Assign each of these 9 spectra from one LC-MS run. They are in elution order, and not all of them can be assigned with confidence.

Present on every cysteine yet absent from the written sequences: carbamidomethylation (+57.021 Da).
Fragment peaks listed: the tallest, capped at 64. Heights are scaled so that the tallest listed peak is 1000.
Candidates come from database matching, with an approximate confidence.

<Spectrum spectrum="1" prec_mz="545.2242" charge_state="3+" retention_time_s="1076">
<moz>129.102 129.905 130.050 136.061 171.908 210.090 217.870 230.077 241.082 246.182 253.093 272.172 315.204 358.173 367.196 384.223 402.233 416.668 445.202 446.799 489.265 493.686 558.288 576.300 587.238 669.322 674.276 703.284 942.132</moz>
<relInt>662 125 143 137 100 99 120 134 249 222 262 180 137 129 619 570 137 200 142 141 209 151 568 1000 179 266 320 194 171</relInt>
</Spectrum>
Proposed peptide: NDKSEEEQSSSS(+79.97)VK [85%]; or NDKSEEEQSSS(+79.97)SVK [10%]
The doubt is over which residue is modified.
Modifications: phosphorylation on S12; Precursor mass error: -0.5 ppm; Taxon: Homo sapiens; Order taken from the database: N1-D2, S10-S12, V13-K14
Annotated peaks, assuming the first:
129.10	y1-H2O
230.08	b2
246.18	y2
315.20	y3-H3PO4
358.17	b3
402.23	y4-H3PO4
416.67	b7²⁺
445.20	b4
489.27	y5-H3PO4
576.30	y6-H3PO4
587.24	y5
674.28	y6
703.28	b6

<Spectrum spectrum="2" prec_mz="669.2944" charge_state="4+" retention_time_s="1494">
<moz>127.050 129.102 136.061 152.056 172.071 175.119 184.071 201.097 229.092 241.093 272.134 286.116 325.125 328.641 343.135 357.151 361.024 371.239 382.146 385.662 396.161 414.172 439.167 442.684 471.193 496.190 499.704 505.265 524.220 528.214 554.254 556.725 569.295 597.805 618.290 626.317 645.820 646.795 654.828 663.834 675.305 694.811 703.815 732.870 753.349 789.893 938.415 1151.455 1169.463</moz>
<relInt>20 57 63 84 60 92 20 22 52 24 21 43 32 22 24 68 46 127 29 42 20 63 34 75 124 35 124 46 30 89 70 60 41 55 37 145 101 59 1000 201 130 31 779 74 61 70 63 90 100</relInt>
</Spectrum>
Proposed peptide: AAGGGGGGGGGGGGGGGGGGVGGGGAGGGAGGGRS(+79.97)PVR [90%]
Modifications: phosphorylation on S35; Precursor mass error: -0.6 ppm; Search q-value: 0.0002; Taxon: Homo sapiens; Order taken from the database: A1-G20, G25-A26, G27-S35, P36-V37
Annotated peaks:
172.07	internal-GGG
175.12	y1
229.09	internal-GGGG
371.24	y3
505.27	y12-H3PO4²⁺
524.22	b9-H2O
554.25	y12²⁺
569.30	y14-H3PO4²⁺
597.81	y15-H3PO4²⁺
618.29	y14²⁺
626.32	y16-H3PO4²⁺
646.80	y15²⁺
654.83	y17-H3PO4²⁺
675.31	y16²⁺
694.81	y17-H2O²⁺
703.82	y17²⁺
732.87	y19-H3PO4²⁺
753.35	y18²⁺
789.89	y21-H3PO4²⁺
1151.46	b20-H2O
1169.46	b20

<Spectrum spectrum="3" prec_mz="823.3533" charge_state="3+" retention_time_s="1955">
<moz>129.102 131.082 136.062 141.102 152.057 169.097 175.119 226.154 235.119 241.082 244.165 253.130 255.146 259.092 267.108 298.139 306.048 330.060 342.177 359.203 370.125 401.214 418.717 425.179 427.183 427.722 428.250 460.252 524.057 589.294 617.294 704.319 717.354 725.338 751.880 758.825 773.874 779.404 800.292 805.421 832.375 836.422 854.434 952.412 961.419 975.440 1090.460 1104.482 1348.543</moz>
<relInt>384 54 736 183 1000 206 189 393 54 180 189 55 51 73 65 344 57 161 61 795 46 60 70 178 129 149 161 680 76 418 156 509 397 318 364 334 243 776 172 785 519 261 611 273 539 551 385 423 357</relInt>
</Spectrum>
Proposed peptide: AAKLS(+79.97)EGSQPAEEEEDQETPSR [80%]; or AAKLSEGS(+79.97)QPAEEEEDQETPSR [10%]
The doubt is over which residue is modified.
Taxon: Homo sapiens
Annotated peaks, assuming the first:
175.12	y1
298.14	internal-PAE
342.18	y3-NH3
359.20	y3
427.18	internal-PAEE
427.72	b9-H3PO4²⁺
460.25	y4
589.29	y5
717.35	y6
758.83	y13²⁺
832.38	y7
854.43	b9-H3PO4
952.41	b9
961.42	y8
1090.46	y9
1348.54	y11

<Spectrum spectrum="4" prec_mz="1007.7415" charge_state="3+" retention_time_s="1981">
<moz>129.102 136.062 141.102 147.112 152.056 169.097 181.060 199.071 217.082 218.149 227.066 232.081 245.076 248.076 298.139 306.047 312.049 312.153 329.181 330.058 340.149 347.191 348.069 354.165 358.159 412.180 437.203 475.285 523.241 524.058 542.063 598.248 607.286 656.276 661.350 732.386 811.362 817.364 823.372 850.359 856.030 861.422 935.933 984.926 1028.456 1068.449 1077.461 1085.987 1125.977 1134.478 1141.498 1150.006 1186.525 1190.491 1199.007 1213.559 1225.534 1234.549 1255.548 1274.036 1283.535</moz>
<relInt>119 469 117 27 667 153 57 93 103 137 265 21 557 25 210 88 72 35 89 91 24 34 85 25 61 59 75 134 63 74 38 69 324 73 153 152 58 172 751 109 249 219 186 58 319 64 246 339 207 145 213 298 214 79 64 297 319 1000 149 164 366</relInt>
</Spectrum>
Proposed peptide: EDLPAENGETKTEES(+79.97)PAS(+79.97)DEAGEKEAK [75%]; or EDLPAENGET(+79.97)KTEESPAS(+79.97)DEAGEKEAK [5%]; or EDLPAENGETKT(+79.97)EESPAS(+79.97)DEAGEKEAK [5%]
The doubt is over which residue is modified.
Taxon: Homo sapiens
Annotated peaks, assuming the first:
129.10	y1-H2O
147.11	y1
217.08	a2
218.15	y2
227.07	b2-H2O
245.08	b2
298.14	internal-PAE
329.18	y3-H2O
340.15	b3-H2O
347.19	y3
358.16	b3
412.18	internal-PAEN
437.20	b4-H2O
475.29	y4
523.24	y10-H3PO4²⁺
598.25	internal-PAENGE
607.29	y12-H3PO4²⁺
656.28	y12²⁺
661.35	y6
732.39	y7
861.42	y8
984.93	y18-H3PO4²⁺
1213.56	y12-H3PO4
1283.54	y24-H3PO4²⁺

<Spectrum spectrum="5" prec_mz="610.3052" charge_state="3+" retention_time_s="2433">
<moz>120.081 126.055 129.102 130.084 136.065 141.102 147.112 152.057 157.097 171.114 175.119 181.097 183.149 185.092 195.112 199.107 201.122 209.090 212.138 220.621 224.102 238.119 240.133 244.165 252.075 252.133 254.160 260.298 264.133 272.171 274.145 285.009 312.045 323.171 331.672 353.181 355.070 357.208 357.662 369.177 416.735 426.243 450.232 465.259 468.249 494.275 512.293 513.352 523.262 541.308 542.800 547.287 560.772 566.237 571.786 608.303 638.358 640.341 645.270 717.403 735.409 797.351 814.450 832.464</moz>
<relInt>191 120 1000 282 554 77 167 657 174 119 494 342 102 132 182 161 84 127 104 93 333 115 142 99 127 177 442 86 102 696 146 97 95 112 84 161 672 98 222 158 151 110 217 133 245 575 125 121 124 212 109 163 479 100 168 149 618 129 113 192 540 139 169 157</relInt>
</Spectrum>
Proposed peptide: SAPTAPT(+79.97)PPPPPPPATPR [60%]; or S(+79.97)APTAPTPPPPPPPATPR [20%]; or SAPT(+79.97)APTPPPPPPPATPR [10%]
The doubt is over which residue is modified.
Taxon: Homo sapiens
Annotated peaks, assuming the first:
175.12	y1
238.12	b3-H2O
254.16	y2-H2O
272.17	y2
416.74	y8²⁺
426.24	y4-H2O
465.26	y9²⁺
541.31	y5
608.30	b7-H3PO4
638.36	y6
717.40	y7-H2O
735.41	y7
814.45	y8-H2O
832.46	y8

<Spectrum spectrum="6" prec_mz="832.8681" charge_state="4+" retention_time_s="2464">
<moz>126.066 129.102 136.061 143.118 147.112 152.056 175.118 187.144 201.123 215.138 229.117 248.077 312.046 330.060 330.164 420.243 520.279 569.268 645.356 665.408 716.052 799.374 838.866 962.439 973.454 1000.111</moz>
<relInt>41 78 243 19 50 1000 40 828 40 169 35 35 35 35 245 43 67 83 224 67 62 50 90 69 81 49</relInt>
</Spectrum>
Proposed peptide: TIDLGAAAHYTGDKAS(+79.97)PDQNASTHT(+79.97)PQSSVK [25%]; or TIDLGAAAHYTGDKAS(+79.97)PDQNAS(+79.97)THTPQSSVK [10%]; or TIDLGAAAHYTGDKAS(+79.97)PDQNAST(+79.97)HTPQSSVK [5%]
The doubt is over which residue is modified.
Annotated peaks, assuming the first:
129.10	y1-H2O
147.11	y1
187.14	a2
201.12	internal-ID-CO
215.14	b2
229.12	internal-ID
330.16	b3
420.24	y4
645.36	y6
838.87	y15²⁺

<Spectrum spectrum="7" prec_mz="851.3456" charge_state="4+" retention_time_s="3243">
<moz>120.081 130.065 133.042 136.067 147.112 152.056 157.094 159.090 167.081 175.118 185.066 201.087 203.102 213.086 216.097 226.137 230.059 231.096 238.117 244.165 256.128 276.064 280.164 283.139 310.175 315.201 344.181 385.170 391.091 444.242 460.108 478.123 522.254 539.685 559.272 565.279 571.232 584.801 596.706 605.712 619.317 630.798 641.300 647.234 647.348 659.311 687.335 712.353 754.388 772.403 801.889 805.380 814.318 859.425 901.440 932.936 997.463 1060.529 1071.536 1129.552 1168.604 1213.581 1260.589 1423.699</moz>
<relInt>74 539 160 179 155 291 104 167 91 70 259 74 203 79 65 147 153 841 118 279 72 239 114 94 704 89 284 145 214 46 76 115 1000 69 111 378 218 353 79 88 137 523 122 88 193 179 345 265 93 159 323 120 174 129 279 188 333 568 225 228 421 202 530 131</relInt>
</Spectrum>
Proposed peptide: CDDSPRT(+79.97)PSNTPSAEADWS(+79.97)PGLELHPDYK [65%]; or CDDS(+79.97)PRTPSNTPSAEADWS(+79.97)PGLELHPDYK [20%]; or CDDSPRTPS(+79.97)NTPSAEADWS(+79.97)PGLELHPDYK [5%]; or CDDSPRTPSNT(+79.97)PSAEADWS(+79.97)PGLELHPDYK [5%]
The doubt is over which residue is modified.
Taxon: Homo sapiens
Annotated peaks, assuming the first:
133.04	a1
147.11	y1
159.09	immonium W
201.09	internal-AE
213.09	internal-PD
216.10	internal-NT
238.12	internal-PSA-H2O
256.13	internal-PSA
276.06	b2
310.18	y2
385.17	internal-PSAE
391.09	b3
460.11	b4-H2O
478.12	b4
522.25	y4
539.69	b9-H2O²⁺
571.23	internal-PSAEAD
584.80	y10²⁺
596.71	b10-H2O²⁺
605.71	b10²⁺
619.32	y11-H3PO4²⁺
641.30	y5-H2O
647.23	b11-H2O²⁺
647.35	internal-PGLELH
659.31	y5
712.35	y12-H3PO4²⁺
754.39	y6-H2O
772.40	y6
805.38	y14-H3PO4²⁺
814.32	b7-H3PO4
901.44	y7
997.46	y18-H3PO4²⁺
1071.54	y9
1168.60	y10
1423.70	y12-H3PO4

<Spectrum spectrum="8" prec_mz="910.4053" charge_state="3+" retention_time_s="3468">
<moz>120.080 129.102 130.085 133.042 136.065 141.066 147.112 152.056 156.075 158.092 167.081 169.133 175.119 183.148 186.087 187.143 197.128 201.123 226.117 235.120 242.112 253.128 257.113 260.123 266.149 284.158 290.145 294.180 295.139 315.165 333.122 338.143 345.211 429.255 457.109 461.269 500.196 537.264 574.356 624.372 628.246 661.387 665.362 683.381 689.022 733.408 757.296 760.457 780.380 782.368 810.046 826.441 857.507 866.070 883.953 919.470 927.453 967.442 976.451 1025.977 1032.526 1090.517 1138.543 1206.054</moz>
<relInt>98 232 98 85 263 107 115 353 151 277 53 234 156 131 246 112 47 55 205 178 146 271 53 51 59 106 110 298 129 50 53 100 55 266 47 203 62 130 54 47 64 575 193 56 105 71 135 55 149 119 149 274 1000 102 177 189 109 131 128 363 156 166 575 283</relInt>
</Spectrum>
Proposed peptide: NATS(+79.97)PQVQRPSFMDYFDKQDFK [95%]; or NAT(+79.97)SPQVQRPSFMDYFDKQDFK [5%]
The doubt is over which residue is modified.
Modifications: phosphorylation on S4; Precursor mass error: -1.9 ppm; Taxon: Homo sapiens; Order taken from the database: N1-A2, T3-S4, P5-Q6, Q8-D14, Q19-D20
Annotated peaks, assuming the first:
120.08	immonium F
129.10	y1-H2O
130.09	y1-NH3
147.11	y1
158.09	a2
186.09	b2
294.18	y2
537.26	y4
665.36	y5
780.38	y6
927.45	y7
967.44	y15-H2O²⁺
976.45	y15²⁺
1025.98	y16²⁺
1090.52	y8
1138.54	y18²⁺

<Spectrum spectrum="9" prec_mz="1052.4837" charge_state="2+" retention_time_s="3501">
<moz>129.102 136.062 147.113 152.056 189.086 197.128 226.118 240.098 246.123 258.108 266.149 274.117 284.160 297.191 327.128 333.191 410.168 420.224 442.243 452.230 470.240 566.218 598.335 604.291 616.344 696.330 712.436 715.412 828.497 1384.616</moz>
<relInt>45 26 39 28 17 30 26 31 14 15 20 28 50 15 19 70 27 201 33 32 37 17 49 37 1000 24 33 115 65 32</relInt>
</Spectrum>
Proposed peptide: STSSTSSGSNS(+79.97)NVLVPVSWK [20%]; or STSSTSSGS(+79.97)NSNVLVPVSWK [15%]; or STS(+79.97)STSSGSNSNVLVPVSWK [15%]; or STSSTSS(+79.97)GSNSNVLVPVSWK [10%]
The doubt is over which residue is modified.
Annotated peaks, assuming the first:
129.10	y1-H2O
147.11	y1
189.09	b2
197.13	internal-VP
246.12	internal-SW-CO
258.11	b3-H2O
266.15	internal-PVS-H2O
274.12	internal-SW
284.16	internal-PVS
333.19	y2
420.22	y3
470.24	internal-PVSW
598.34	y5-H2O
616.34	y5
715.41	y6
828.50	y7

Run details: organism=Homo sapiens. Experimental condition: material: cancer cell line. Cleaved with trypsin. Acquired on Q Exactive Plus.